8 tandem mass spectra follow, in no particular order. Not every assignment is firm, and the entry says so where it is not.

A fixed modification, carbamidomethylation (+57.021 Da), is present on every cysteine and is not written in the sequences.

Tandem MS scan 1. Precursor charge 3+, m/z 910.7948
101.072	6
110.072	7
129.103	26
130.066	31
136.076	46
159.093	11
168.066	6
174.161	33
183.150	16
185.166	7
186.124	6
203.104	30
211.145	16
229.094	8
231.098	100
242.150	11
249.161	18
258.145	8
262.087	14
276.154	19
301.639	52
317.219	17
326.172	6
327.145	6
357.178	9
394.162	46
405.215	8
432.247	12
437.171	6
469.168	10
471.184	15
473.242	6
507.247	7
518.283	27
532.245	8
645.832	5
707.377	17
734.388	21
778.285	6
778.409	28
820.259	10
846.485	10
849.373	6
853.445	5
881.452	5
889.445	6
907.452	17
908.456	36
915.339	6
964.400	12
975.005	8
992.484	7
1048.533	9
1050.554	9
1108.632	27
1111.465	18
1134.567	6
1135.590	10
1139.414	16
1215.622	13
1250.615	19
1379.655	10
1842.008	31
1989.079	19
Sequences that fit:
  TEYIQFPEVASHLP(+15.99)TCPLIIEEK, 0.20
  TEYIQFPEVASHLPTCP(+15.99)LIIEEK, 0.20
Assignments for the first candidate:
m/z 101.072: imm(Q)
m/z 110.072: imm(H)
m/z 129.103: y1-H2O
m/z 130.066: y2-NH3++
m/z 136.076: imm(Y)
m/z 203.104: y3++
m/z 231.098: b2
m/z 258.145: y2-H2O
m/z 276.154: y2
m/z 326.172: internal PEV
m/z 394.162: b3
m/z 405.215: internal YIQ
m/z 473.242: internal FPEV
m/z 507.247: b4
m/z 518.283: y4
m/z 853.445: y15-NH3++
m/z 975.005: y17++
m/z 1048.533: y18++
m/z 1215.622: y10

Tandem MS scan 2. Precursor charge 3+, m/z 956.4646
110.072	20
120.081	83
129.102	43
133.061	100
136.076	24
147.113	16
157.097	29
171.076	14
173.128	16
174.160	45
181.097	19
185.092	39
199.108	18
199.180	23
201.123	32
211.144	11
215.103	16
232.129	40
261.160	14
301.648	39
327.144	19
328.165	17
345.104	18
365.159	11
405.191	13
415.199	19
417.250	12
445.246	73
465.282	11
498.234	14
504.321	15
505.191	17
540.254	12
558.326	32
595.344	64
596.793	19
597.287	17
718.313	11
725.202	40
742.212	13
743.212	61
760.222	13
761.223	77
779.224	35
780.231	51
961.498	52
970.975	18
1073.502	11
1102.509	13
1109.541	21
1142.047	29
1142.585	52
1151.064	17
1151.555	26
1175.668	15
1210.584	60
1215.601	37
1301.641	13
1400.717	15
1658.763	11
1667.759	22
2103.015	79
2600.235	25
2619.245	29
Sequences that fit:
  SPIFIYEDHLGKPTPDEYPTFSTVN, 0.90
Modifications: none
Theoretical neutral mass: 2866.3701 Da
Bonds covered: 10 of 24
Assignments:
m/z 110.072: imm(H)
m/z 120.081: imm(F)
m/z 133.061: y1
m/z 136.076: imm(Y)
m/z 157.097: a2
m/z 185.092: b2
m/z 215.103: y2-NH3
m/z 232.129: y2
m/z 417.250: a4
m/z 445.246: b4
m/z 505.191: internal PDEY
m/z 558.326: b5
m/z 1102.509: b9
m/z 1142.047: b20-H2O++
m/z 1151.064: b20++
m/z 1215.601: b10
m/z 1400.717: b12
m/z 2103.015: b18
m/z 2619.245: b23-NH3

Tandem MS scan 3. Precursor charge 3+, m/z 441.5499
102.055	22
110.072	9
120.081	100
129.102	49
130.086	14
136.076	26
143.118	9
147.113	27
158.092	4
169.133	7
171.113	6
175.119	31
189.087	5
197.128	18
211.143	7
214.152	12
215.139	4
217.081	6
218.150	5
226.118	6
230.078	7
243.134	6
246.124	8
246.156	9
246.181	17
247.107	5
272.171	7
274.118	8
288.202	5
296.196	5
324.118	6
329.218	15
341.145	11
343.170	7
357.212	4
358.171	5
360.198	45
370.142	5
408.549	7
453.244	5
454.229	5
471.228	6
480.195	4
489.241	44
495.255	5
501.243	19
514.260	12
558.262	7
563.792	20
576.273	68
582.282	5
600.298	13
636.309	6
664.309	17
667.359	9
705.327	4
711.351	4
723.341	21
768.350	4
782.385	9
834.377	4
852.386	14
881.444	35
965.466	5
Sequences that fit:
  NDKIEFSENAR, 0.99
Modifications: none
Theoretical neutral mass: 1321.6262 Da
Bonds covered: 9 of 10
Assignments:
m/z 102.055: imm(E)
m/z 120.081: imm(F)
m/z 158.092: y1-NH3
m/z 175.119: y1
m/z 189.087: internal SE-CO
m/z 215.139: internal IE-CO
m/z 217.081: internal SE
m/z 230.078: b2
m/z 243.134: internal IE
m/z 246.156: y2
m/z 341.145: b3-NH3
m/z 343.170: y3-NH3
m/z 357.212: internal DKI
m/z 358.171: b3
m/z 360.198: y3
m/z 453.244: b4-H2O
m/z 454.229: b4-NH3
m/z 471.228: y4-H2O
m/z 489.241: y4
m/z 558.262: y5-H2O
m/z 576.273: y5
m/z 582.282: b5-H2O
m/z 600.298: b5
m/z 705.327: y6-H2O
m/z 723.341: y6
m/z 834.377: y7-H2O
m/z 852.386: y7
m/z 965.466: y8

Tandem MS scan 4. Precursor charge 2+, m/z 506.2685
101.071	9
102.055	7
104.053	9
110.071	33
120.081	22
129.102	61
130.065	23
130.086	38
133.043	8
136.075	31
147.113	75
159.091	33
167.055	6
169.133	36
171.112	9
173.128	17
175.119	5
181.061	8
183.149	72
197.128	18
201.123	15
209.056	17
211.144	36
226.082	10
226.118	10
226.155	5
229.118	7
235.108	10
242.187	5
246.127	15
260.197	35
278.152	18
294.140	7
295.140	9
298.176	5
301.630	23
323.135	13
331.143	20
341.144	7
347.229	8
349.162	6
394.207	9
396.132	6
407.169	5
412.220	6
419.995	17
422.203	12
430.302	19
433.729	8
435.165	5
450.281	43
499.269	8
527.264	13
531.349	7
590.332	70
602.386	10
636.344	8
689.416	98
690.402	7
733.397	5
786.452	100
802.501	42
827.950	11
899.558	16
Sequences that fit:
  QN(-17.03)PVCGIIK, 0.45
  Q(-17.03)NPVCGIIK, 0.30
Assignments for the first candidate:
m/z 101.071: a1
m/z 129.102: y1-H2O
m/z 130.086: y1-NH3
m/z 133.043: imm(C(cam))
m/z 147.113: y1
m/z 209.056: b2-NH3
m/z 226.082: b2
m/z 242.187: y2-H2O
m/z 260.197: y2
m/z 295.140: a3
m/z 323.135: b3
m/z 331.143: internal CGI
m/z 394.207: a4
m/z 422.203: b4
m/z 430.302: y4
m/z 433.729: y8-NH3++
m/z 527.264: internal PVCGI
m/z 590.332: y5
m/z 786.452: y7

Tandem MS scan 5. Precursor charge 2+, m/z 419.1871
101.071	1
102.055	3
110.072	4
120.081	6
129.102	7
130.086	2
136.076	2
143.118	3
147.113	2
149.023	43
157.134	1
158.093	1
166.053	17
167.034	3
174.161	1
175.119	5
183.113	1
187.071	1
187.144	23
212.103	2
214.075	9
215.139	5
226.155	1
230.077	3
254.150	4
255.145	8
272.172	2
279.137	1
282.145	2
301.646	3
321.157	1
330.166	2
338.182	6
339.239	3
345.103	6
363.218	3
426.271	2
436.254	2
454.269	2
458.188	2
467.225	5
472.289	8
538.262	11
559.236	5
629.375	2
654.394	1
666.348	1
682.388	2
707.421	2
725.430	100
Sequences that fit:
  TLDNDIM(+15.99), 0.45
  TIDNDIM(+15.99), 0.10
Assignments for the first candidate:
m/z 102.055: y1-CH4SO
m/z 166.053: y1
m/z 187.144: a2
m/z 215.139: b2
m/z 279.137: y2
m/z 330.166: b3
m/z 559.236: b5

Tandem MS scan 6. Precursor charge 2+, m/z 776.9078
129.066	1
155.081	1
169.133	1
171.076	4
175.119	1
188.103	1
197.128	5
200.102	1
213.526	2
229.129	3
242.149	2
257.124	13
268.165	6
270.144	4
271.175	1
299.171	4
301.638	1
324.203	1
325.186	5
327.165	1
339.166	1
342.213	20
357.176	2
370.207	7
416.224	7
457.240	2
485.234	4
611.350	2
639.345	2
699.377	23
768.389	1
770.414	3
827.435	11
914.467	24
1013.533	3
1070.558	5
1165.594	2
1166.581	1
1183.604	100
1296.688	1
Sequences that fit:
  GAAGLP(+15.99)GVSGAP(+15.99)GLP(+15.99)GAR, 0.75
Assignments:
m/z 129.066: b2
m/z 171.076: internal P(+15.99)G
m/z 175.119: y1
m/z 200.102: b3
m/z 229.129: y2-NH3
m/z 242.149: internal AGL
m/z 257.124: b4
m/z 270.144: internal P(+15.99)GV
m/z 342.213: a5
m/z 357.176: internal P(+15.99)GVS
m/z 370.207: b5
m/z 416.224: y4
m/z 485.234: internal P(+15.99)GVSGA
m/z 611.350: a8
m/z 639.345: b8
m/z 699.377: y7
m/z 768.389: p-NH3++
m/z 770.414: y8
m/z 827.435: y9
m/z 914.467: y10
m/z 1013.533: y11
m/z 1070.558: y12
m/z 1165.594: y13-H2O
m/z 1166.581: y13-NH3
m/z 1183.604: y13
m/z 1296.688: y14

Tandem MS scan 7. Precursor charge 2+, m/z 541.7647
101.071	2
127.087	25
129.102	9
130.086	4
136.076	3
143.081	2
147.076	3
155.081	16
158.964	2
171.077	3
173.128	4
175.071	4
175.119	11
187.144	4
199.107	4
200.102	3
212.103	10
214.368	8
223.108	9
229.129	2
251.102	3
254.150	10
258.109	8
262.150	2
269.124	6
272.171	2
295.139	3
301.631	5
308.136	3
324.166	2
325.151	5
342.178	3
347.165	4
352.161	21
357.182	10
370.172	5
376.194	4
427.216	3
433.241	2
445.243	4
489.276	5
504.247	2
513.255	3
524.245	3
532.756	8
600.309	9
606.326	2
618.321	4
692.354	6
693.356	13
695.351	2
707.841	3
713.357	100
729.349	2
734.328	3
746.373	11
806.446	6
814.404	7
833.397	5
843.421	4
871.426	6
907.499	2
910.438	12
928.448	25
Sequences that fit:
  GPGGTP(+15.99)GPVGDR, 0.75
Assignments:
m/z 127.087: a2
m/z 143.081: internal P(+15.99)G-CO
m/z 155.081: b2
m/z 171.077: internal P(+15.99)G
m/z 175.119: y1
m/z 212.103: b3
m/z 254.150: internal GPV
m/z 269.124: b4
m/z 342.178: a5
m/z 347.165: y3
m/z 352.161: b5-H2O
m/z 357.182: y7++
m/z 370.172: b5
m/z 427.216: y9-H2O++
m/z 504.247: y11-H2O++
m/z 513.255: y11++
m/z 532.756: p-H2O++
m/z 600.309: y6
m/z 695.351: y7-H2O
m/z 713.357: y7
m/z 814.404: y8
m/z 871.426: y9
m/z 910.438: y10-H2O
m/z 928.448: y10

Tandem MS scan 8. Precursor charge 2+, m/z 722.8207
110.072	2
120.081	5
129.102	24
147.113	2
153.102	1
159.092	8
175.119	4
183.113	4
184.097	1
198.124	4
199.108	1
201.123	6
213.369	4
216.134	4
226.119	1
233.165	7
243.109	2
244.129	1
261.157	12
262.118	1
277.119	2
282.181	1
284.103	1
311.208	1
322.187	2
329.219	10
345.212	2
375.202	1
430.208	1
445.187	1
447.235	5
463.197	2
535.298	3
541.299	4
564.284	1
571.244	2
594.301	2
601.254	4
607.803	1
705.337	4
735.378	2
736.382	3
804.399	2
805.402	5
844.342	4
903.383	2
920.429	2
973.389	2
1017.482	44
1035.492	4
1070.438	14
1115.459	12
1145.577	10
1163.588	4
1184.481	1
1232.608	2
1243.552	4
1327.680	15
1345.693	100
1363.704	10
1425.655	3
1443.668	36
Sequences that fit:
  IFNPEGTDAEQHS, 0.90
Modifications: none
Theoretical neutral mass: 1443.6266 Da
Bonds covered: 6 of 12
Protein: Fetuin-B (fetub.L, A0A1L8GA27)
Organism: Xenopus laevis
Assignments:
m/z 110.072: imm(H)
m/z 120.081: imm(F)
m/z 233.165: a2
m/z 243.109: y2
m/z 261.157: b2
m/z 375.202: b3
m/z 571.244: y5
m/z 844.342: y8
m/z 973.389: y9
m/z 1070.438: y10
m/z 1184.481: y11

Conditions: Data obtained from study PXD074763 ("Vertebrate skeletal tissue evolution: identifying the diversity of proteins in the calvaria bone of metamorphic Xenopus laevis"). The sample was sourced from Xenopus laevis. Protein cleavage by trypsin. Spectra from Q Exactive HF-X. Processing: isotope clusters collapsed and converted to charge 1; other peaks left as measured.